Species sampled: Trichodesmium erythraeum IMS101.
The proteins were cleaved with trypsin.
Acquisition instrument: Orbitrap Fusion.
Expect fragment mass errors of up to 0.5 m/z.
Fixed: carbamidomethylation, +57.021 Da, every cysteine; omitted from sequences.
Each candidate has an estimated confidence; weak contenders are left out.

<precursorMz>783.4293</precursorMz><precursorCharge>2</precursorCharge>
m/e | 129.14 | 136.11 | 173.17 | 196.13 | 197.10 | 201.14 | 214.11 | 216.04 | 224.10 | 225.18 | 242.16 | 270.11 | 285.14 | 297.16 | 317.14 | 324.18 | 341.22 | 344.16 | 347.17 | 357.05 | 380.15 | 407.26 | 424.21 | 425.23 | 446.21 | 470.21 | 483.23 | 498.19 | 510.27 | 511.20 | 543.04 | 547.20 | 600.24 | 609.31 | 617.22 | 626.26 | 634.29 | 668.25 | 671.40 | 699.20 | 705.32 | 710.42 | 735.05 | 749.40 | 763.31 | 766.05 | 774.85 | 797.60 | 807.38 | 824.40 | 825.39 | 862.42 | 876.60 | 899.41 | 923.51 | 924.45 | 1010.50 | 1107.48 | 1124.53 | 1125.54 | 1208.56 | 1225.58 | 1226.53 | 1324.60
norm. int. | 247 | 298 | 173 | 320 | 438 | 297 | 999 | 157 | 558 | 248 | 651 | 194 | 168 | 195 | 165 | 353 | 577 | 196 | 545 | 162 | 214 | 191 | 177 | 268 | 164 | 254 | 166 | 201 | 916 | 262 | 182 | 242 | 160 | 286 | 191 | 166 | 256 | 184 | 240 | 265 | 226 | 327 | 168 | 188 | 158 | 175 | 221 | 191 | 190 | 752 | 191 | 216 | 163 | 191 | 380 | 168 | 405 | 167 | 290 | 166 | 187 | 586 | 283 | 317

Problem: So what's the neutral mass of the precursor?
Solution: Applying (m/z − 1.00728) × 2 yields 1564.844 Da.

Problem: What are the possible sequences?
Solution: QLVTNSVNTVYSIK
Estimated confidence: very strong

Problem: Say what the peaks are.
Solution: 214.11 a2, 510.27 y4, 824.40 y7, 242.16 b2 or y2-H2O, 1225.58 y11, 341.22 b3, 224.10 b2-H2O, 347.17 y3, 1010.50 y9, 923.51 y8, 324.18 b3-NH3, 710.42 y6, 1324.60 y12, 136.11 Y immonium, 1124.53 y10, 609.31 y5, 1226.53 y11 isotope, 425.23 b4-NH3, 511.20 y4 isotope, 129.14 y1-H2O, 825.39 y7 isotope, 807.38 y7-NH3, 1208.56 y11-NH3, 424.21 b4-H2O, 924.45 y8 isotope, 1107.48 y10-NH3, 1125.54 y10 isotope, 626.26 b6-NH3

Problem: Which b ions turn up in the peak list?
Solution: b3.

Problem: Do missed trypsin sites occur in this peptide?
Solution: The peptide contains none.

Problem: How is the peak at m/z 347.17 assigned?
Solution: m/z 347.17 is y3: the last 3 residues (SIK), charge 1+.

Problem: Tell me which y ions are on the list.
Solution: y3, y4, y5, y6, y7, y8, y9, y10, y11 and y12.